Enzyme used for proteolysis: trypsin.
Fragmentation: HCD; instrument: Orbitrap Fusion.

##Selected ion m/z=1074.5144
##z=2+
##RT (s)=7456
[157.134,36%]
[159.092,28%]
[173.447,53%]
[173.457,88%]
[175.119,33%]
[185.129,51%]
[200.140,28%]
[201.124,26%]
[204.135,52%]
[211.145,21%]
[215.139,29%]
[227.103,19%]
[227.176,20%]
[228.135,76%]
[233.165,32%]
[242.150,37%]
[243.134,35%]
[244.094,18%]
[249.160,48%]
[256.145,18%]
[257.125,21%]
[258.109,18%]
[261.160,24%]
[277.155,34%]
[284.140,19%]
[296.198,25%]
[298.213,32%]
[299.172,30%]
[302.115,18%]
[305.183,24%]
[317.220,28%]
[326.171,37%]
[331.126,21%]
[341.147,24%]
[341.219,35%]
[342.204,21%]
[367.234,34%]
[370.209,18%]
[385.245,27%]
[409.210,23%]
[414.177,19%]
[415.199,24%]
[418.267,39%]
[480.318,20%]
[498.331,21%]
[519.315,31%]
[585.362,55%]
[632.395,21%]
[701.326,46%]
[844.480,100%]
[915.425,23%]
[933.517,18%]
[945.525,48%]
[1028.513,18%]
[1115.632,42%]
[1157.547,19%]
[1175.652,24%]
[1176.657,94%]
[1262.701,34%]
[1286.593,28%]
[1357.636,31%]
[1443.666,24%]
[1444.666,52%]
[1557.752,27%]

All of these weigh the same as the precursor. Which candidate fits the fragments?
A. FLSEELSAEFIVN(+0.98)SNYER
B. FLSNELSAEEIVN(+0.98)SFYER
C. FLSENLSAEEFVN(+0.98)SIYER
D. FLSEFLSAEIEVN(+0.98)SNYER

B, sequence FLSNELSAEEIVN(+0.98)SFYER. The counts of b and y ions that match are 2 for A, 10 for B, 8 for C and 2 for D.

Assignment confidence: 98%
Peaks accounted for: 175.119 y1; 701.326 y5; 915.425 y7; 1028.513 y8; 1157.547 y9; 1286.593 y10; 1357.636 y11; 1444.666 y12; 1557.752 y13; 261.160 b2; 233.165 a2